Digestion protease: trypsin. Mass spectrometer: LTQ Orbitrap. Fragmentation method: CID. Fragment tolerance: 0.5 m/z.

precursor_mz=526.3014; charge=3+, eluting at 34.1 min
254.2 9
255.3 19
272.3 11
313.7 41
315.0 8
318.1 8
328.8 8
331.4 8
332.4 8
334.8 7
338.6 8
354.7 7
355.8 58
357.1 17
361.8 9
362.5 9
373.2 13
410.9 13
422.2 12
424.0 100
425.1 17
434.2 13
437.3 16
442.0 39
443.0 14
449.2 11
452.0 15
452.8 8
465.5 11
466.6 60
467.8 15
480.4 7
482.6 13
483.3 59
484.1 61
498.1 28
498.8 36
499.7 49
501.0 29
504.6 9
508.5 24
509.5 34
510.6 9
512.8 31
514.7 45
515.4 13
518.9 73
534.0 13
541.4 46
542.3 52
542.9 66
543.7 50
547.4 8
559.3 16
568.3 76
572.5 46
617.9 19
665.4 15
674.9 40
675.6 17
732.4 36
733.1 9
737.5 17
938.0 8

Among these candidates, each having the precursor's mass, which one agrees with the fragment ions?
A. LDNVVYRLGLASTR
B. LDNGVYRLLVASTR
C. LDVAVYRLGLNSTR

A, which is LDNVVYRLGLASTR.

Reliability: firm
Labelled peaks:
434.2 → y(4)
547.4 → y(5)
437.3 → y(8)(2+)
518.9 → y(9)(2+)
568.3 → y(10)(2+)
617.9 → y(11)(2+)
674.9 → y(12)(2+)
732.4 → y(13)(2+)
541.4 → b(5)
572.5 → b(10)(2+)